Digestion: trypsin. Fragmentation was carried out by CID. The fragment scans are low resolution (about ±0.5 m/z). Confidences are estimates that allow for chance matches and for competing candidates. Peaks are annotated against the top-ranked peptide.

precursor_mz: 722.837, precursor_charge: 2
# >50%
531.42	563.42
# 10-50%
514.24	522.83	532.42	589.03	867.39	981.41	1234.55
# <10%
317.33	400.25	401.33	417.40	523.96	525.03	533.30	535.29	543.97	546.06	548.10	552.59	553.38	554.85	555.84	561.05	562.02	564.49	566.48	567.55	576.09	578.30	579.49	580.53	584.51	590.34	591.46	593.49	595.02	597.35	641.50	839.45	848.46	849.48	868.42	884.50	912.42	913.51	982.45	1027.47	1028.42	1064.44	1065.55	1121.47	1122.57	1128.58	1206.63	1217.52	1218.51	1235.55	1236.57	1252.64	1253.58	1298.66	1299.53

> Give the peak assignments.
mz,ion
317.33,y3+
578.30,y5+
912.42,y8+
563.42,y10++
533.30,b5+
590.34,b6+
867.39,b8+
981.41,b9+
1128.58,b10+
1298.66,b12+
839.45,a8+
868.42,b8+ M+1
913.51,y8+ M+1
982.45,b9+ M+1
1299.53,b12+ M+1

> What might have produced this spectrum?
GFDGRGNYNM[Oxidation]GLK
Probability: 0.99

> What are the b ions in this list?
b5, b6, b8, b9, b10 and b12.